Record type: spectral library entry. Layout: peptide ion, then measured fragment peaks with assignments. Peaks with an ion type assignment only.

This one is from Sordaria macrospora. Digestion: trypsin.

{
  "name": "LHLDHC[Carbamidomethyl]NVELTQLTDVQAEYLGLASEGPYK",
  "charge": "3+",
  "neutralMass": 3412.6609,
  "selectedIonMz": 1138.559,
  "data": [[251.150,10.7,"b2"],[407.229,11.0,"y3"],[464.250,38.6,"y4"],[593.293,15.9,"y5"],[680.325,40.8,"y6"],[751.361,39.9,"y7"],[864.443,16.4,"y8"],[890.396,12.8,"b7"],[921.466,100.0,"y9"],[989.464,32.4,"b8"],[1034.551,39.8,"y10"],[1118.508,80.3,"b9"],[1197.617,45.3,"y11"],[1231.592,81.2,"b10"],[1314.629,67.0,"b11-H2O"],[1326.659,45.1,"y12"],[1332.635,47.8,"b11"],[1397.700,57.4,"y13"],[1442.685,23.9,"b12-H2O"],[1460.708,47.8,"b12"],[1508.733,14.4,"y14-NH3"],[1525.752,38.7,"y14"],[1656.807,10.4,"b14-H2O"],[1674.818,17.4,"b14"],[1772.839,22.2,"b15-NH3"],[1789.849,32.1,"b15"],[1840.907,18.5,"y17"],[1888.922,38.3,"b16"],[2088.023,31.3,"b18"]]
}
Confidence in the match: 0.99

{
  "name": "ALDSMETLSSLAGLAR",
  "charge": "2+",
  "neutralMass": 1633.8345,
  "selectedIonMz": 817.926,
  "data": [[157.133,23.4,"a2"],[175.119,9.2,"y1"],[185.128,16.8,"b2"],[203.066,5.8,"internal-DS"],[219.080,3.7,"internal-SM"],[246.156,11.5,"y2"],[261.090,3.4,"internal-ME"],[300.155,11.8,"b3"],[316.096,6.8,"internal-DSM-H2O"],[334.108,3.5,"internal-DSM"],[348.124,3.5,"internal-SME"],[369.176,6.0,"b4-H2O"],[387.187,10.9,"b4"],[416.262,19.3,"y4"],[487.298,20.6,"y5"],[500.219,4.5,"b5-H2O"],[600.384,11.4,"y6"],[647.269,3.7,"b6"],[687.416,35.7,"y7"],[730.312,7.6,"b7-H2O"],[748.318,4.7,"b7"],[774.446,100.0,"y8"],[843.387,3.5,"b8-H2O"],[887.531,50.6,"y9"],[970.568,4.9,"y10-H2O"],[988.581,88.4,"y10"],[1099.609,14.3,"y11-H2O"],[1117.624,90.3,"y11"],[1248.666,25.4,"y12"],[1335.689,19.4,"y13"],[1450.716,22.2,"y14"]]
}
Confidence in the match: 0.99